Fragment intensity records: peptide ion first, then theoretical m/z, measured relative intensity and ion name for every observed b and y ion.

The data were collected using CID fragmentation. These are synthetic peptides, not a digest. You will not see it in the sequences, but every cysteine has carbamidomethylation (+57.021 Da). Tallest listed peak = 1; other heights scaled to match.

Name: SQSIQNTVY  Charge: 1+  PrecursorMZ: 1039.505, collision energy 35
303.130: 0.01 (b3); 496.240: 0.01 (y4); 544.273: 0.15 (b5); 624.299: 0.14 (y5); 658.315: 0.12 (b6); 737.383: 0.02 (y6)
759.363: 0.23 (b7); 824.415: 0.15 (y7); 858.432: 1.00 (b8); 952.473: 0.01 (y8)

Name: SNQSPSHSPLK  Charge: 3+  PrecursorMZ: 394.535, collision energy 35
147.113: 0.01 (y1); 179.128: 0.01 (y3^2); 202.082: 0.09 (b2); 222.644: 0.01 (y4^2); 260.197: 0.01 (y2); 291.174: 0.01 (y5^2)
330.141: 0.03 (b3); 334.690: 0.01 (y6^2); 357.250: 0.02 (y3); 369.662: 0.01 (b7^2); 383.216: 1.00 (y7^2); 413.178: 0.01 (b8^2)
444.282: 0.02 (y4); 461.704: 0.01 (b9^2); 490.762: 0.18 (y9^2); 514.226: 0.01 (b5); 518.246: 0.01 (b10^2); 547.783: 0.09 (y10^2)
581.341: 0.01 (y5); 601.258: 0.01 (b6); 668.373: 0.01 (y6); 738.317: 0.01 (b7); 765.425: 0.01 (y7); 825.349: 0.01 (b8)
852.457: 0.01 (y8)

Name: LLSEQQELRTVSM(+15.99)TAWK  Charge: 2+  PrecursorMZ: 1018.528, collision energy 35
333.192: 0.25 (y2); 404.229: 0.11 (y3); 443.250: 0.14 (b4); 470.234: 0.19 (y8^2); 505.277: 0.13 (y4); 548.284: 0.04 (y9^2)
549.301: 0.16 (b9^2); 571.309: 0.23 (b5); 649.359: 0.17 (b11^2); 652.312: 0.60 (y5); 669.348: 0.04 (y11^2); 699.367: 0.10 (b6)
733.377: 0.07 (y12^2); 739.344: 0.39 (y6); 766.393: 0.03 (b13^2); 797.406: 0.60 (y13^2); 828.410: 0.29 (b7); 838.413: 0.22 (y7)
852.435: 0.35 (b15^2); 861.928: 0.15 (y14^2); 905.444: 0.55 (y15^2); 939.460: 0.44 (y8); 941.494: 0.07 (b8); 945.475: 0.43 (b16^2)
1095.562: 0.28 (y9); 1097.595: 0.51 (b9); 1198.643: 0.28 (b10); 1208.646: 0.27 (y10); 1297.711: 1.00 (b11); 1337.688: 0.33 (y11)
1384.743: 0.56 (b12); 1465.747: 0.19 (y12); 1531.778: 0.23 (b13); 1593.805: 0.06 (y13); 1632.826: 0.29 (b14); 1703.863: 0.90 (b15)
1722.848: 0.01 (y14); 1889.943: 0.18 (b16)

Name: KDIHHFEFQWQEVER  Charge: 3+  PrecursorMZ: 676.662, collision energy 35
202.119: 0.01 (y3^2); 244.129: 0.04 (b2); 247.640: 0.01 (b4^2); 304.162: 0.07 (y2); 316.169: 0.04 (b5^2); 330.669: 0.01 (y5^2)
357.213: 0.04 (b3); 389.703: 0.11 (b6^2); 403.230: 0.18 (y3); 454.225: 0.29 (b7^2); 487.738: 0.03 (y7^2); 494.272: 0.25 (b4)
527.759: 0.20 (b8^2); 532.273: 0.48 (y4); 561.272: 0.11 (y8^2); 591.788: 0.54 (b9^2); 625.794: 0.02 (y9^2); 631.331: 0.23 (b5)
660.331: 0.68 (y5); 684.828: 0.14 (b10^2); 699.328: 0.08 (y10^2); 748.857: 0.36 (b11^2); 767.857: 0.29 (y11^2); 778.399: 0.10 (b6)
813.378: 0.19 (b12^2); 836.387: 0.23 (y12^2); 846.410: 1.00 (y6); 862.913: 0.12 (b13^2); 892.929: 0.12 (y13^2); 907.442: 0.16 (b7)
927.434: 0.17 (b14^2); 950.442: 0.60 (y14^2); 974.469: 0.20 (y7); 1054.510: 0.12 (b8); 1121.537: 0.20 (y8); 1182.569: 0.11 (b9)
1250.580: 0.10 (y9); 1368.648: 0.02 (b10); 1397.648: 0.05 (y10); 1496.707: 0.01 (b11); 1534.707: 0.01 (y11); 1724.818: 0.01 (b13)

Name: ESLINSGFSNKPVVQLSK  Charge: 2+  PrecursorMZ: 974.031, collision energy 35
330.166: 0.05 (b3); 347.229: 0.10 (y3); 443.250: 0.08 (b4); 475.287: 0.19 (y4); 550.327: 0.02 (y10^2); 557.293: 0.09 (b5)
574.356: 0.26 (y5); 589.296: 0.05 (b11^2); 644.325: 0.11 (b6); 652.372: 0.04 (y12^2); 673.424: 0.69 (y6); 687.357: 0.08 (b13^2)
701.346: 0.08 (b7); 752.910: 0.34 (y14^2); 770.477: 1.00 (y7); 800.920: 0.20 (b15^2); 809.452: 0.41 (y15^2); 848.415: 0.17 (b8)
857.462: 0.19 (b16^2); 898.572: 0.37 (y8); 900.978: 0.36 (b17^2); 909.510: 0.48 (y17^2); 935.447: 0.08 (b9); 1012.615: 0.20 (y9)
1049.490: 0.15 (b10); 1099.647: 0.42 (y10); 1177.585: 0.12 (b11); 1246.715: 0.17 (y11); 1274.638: 0.04 (b12); 1303.737: 0.29 (y12)
1373.706: 0.17 (b13); 1390.769: 0.30 (y13); 1472.774: 0.13 (b14); 1504.812: 0.31 (y14); 1600.833: 0.07 (b15); 1617.896: 0.03 (y15)
1713.917: 0.09 (b16); 1730.980: 0.01 (y16); 1800.949: 0.02 (b17)

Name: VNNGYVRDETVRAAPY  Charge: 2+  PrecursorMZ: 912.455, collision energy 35
279.134: 0.23 (y2); 328.162: 0.01 (b3); 350.171: 0.05 (y3); 385.183: 0.02 (b4); 421.208: 0.02 (y4); 511.251: 0.02 (y9^2)
524.246: 0.01 (b9^2); 548.246: 0.03 (b5); 574.770: 0.06 (b10^2); 577.309: 0.14 (y5); 589.302: 0.07 (y10^2); 624.304: 0.02 (b11^2)
638.836: 0.07 (y11^2); 647.315: 0.05 (b6); 676.378: 0.20 (y6); 702.355: 1.00 (b12^2); 720.367: 0.14 (y12^2); 737.873: 0.23 (b13^2)
748.878: 0.31 (y13^2); 773.392: 0.68 (b14^2); 777.425: 0.68 (y7); 803.416: 0.36 (b7); 805.900: 0.22 (y14^2); 862.921: 0.11 (y15^2)
906.468: 0.25 (y8); 918.443: 0.73 (b8); 1021.495: 0.40 (y9); 1047.485: 0.52 (b9); 1148.533: 0.15 (b10); 1177.596: 0.02 (y10)
1247.601: 0.16 (b11); 1276.664: 0.01 (y11); 1403.703: 0.01 (b12); 1439.728: 0.03 (y12); 1474.740: 0.01 (b13); 1496.749: 0.01 (y13)
1545.777: 0.01 (b14); 1610.792: 0.01 (y14); 1724.835: 0.01 (y15)

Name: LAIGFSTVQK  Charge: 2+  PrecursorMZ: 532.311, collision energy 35
185.128: 0.18 (b2); 275.171: 0.04 (y2); 298.213: 0.12 (b3); 355.198: 0.11 (y6^2); 355.234: 0.11 (b4); 374.240: 0.04 (y3)
440.250: 1.00 (y8^2); 475.287: 0.15 (y4); 475.769: 0.15 (y9^2); 502.302: 0.15 (b5); 562.320: 0.31 (y5); 589.334: 0.06 (b6)
690.382: 0.02 (b7); 709.388: 0.35 (y6); 766.409: 0.93 (y7); 789.451: 0.04 (b8); 879.493: 0.62 (y8); 917.509: 0.12 (b9)
950.531: 0.06 (y9)

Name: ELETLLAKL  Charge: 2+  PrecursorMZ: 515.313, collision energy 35
243.134: 0.25 (b2); 260.197: 0.81 (y2); 279.205: 0.01 (y5^2); 329.729: 0.01 (y6^2); 331.234: 0.92 (y3); 372.177: 0.06 (b3)
394.250: 0.08 (y7^2); 444.318: 0.93 (y4); 449.766: 1.00 (b8^2); 450.792: 0.06 (y8^2); 473.224: 0.05 (b4); 557.402: 0.21 (y5)
586.308: 0.08 (b5); 658.450: 0.31 (y6); 699.392: 0.14 (b6); 770.429: 0.42 (b7); 787.492: 0.38 (y7); 898.524: 0.38 (b8)
900.576: 0.01 (y8)